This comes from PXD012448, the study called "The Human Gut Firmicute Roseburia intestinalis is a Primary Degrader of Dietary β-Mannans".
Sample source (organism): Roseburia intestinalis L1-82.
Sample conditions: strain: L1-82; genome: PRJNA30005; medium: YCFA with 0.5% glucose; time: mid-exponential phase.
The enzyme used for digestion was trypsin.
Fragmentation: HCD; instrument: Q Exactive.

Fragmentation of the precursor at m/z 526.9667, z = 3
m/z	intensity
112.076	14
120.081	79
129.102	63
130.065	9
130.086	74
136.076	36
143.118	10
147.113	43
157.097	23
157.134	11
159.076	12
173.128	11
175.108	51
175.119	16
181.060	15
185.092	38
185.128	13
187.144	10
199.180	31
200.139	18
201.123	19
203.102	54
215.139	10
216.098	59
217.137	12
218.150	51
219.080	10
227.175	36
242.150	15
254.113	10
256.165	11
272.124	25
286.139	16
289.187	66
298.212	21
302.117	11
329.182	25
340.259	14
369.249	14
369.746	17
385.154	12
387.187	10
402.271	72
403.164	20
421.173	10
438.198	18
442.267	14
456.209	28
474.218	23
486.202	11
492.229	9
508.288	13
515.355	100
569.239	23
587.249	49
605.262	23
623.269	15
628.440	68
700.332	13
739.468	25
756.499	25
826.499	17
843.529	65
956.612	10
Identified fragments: y1 +K = 147.113; y2 +A = 218.150; y3 +A = 289.187; y4 +L = 402.271; y5 +L = 515.355; y6 +I = 628.440; y7 +Q = 756.499; y8 +S = 843.529; y9 +I = 956.612; b2 +TT = 203.102; b5 +TTS = 492.229; b6 +M = 623.269; y1-H2O = 129.102; y1-NH3 = 130.086; y2-H2O = 200.139; y2-NH3 = 201.123; y7-NH3 = 739.468; y8-NH3 = 826.499; b2-H2O = 185.092; b3-H2O = 286.139; b4-H2O = 387.187; b5-H2O = 474.218; b6-H2O = 605.262; a2 = 175.108; int. LA-CO = 157.134; int. LA = 185.128; int. IL-CO = 199.180; int. SQ = 216.098; int. SM = 219.080; int. IL = 227.175; int. QI = 242.150; int. LAA = 256.165; int. LLA = 298.212; int. ISQ = 329.182; int. ILL = 340.259; int. LLAA = 369.249; int. TTSM = 421.173; int. ISQI = 442.267
Leading candidate: TTTTSMISQILLAAK
Reliability: confident
Mods: none
Elemental formula: C68H123N17O23S
Precursor mass error: +5.3 ppm
Matched intensity: 71%
Bond coverage: 11 of 14
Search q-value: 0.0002
Species: Roseburia intestinalis
Precursor neutral mass: 1577.878 Da